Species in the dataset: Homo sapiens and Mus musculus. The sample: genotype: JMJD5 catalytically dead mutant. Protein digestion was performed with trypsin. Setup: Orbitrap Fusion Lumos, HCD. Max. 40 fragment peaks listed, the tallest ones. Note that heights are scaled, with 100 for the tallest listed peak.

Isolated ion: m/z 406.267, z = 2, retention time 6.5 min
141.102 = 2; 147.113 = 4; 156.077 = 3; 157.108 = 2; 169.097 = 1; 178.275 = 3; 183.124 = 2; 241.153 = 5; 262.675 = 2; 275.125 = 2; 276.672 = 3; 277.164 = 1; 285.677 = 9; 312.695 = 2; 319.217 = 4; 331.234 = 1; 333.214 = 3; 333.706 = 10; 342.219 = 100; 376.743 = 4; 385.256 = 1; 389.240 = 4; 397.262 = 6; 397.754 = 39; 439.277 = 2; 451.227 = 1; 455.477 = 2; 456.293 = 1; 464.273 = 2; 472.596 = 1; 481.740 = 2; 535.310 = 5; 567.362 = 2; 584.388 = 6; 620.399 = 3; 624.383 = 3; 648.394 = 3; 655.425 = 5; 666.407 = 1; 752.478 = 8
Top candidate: RAPRALK (prob. 99%)
Intensity explained: 32%
Bonds covered: 5 of 6
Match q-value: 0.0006
Precursor neutral mass: 810.519 Da
Peak assignments: y1 147.113 | b4²⁺ 241.153 | b5²⁺ 276.672 | y3 331.234 | b6²⁺ 333.214 | precursor-H2O²⁺ 397.262 | precursor-NH3²⁺ 397.754 | b4-NH3 464.273 | b5-NH3 535.310 | y5-NH3 567.362 | y5 584.388 | b6-NH3 648.394 | y6 655.425